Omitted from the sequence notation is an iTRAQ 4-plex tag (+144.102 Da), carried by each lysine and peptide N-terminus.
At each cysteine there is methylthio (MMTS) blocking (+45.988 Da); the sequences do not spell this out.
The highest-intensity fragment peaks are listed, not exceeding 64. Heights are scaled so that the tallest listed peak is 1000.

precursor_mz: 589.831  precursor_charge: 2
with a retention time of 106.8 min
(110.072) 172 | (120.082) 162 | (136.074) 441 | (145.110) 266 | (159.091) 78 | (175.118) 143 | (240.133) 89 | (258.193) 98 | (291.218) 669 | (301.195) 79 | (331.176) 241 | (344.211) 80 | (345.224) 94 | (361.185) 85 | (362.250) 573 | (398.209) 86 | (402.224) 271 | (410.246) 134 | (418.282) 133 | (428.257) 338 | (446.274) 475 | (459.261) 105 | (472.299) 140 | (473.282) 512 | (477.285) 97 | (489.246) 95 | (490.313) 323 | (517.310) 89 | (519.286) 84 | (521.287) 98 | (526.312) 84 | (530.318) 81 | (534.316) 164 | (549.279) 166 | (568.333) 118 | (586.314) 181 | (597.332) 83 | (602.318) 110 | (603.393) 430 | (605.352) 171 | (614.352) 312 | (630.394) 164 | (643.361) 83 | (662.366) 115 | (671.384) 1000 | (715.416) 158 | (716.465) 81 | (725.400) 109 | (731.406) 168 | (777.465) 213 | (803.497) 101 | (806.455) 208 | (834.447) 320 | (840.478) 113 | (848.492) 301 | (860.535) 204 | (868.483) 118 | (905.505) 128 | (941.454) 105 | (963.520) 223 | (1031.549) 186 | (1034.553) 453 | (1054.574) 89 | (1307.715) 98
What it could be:
#1 ADAFLSALAR | strong, 90%
Mods: only the fixed ones; Molecular formula: C50[13C]3H87N14[15N]O15; Theoretical neutral mass: 1177.6577 Da; Share of listed intensity explained: 17%; Cleavages seen: 6 of 9; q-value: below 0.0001; Source protein: mannose-1-phosphate guanylyltransferase (DN052_12660, A0A2W1K0Z2); Neutral mass: 1177.647 Da; Order not shown by the fragments: S6-A9
Matched peaks: 175.118 (y1) | 517.310 (y5) | 630.394 (y6) | 777.465 (y7) | 848.492 (y8) | 963.520 (y9) | 331.176 (b2) | 549.279 (b4) | 662.366 (b5) | 521.287 (a4) | 120.082 (Imm-F) | 145.110 (tag ion)

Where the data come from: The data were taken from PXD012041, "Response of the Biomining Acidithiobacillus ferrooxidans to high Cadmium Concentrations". In terms of species, the sample is from Acidithiobacillus ferrooxidans ATCC 53993. Sample conditions: strain: ATCC 53993; material: cells; itraq mix: control (114), adapted to 100 mM CdSO4 (115), 60 min shock in 75 mM CdSO4 (116). The protein sample was treated with trypsin for digestion. Mass spectrometer used: TripleTOF 5600.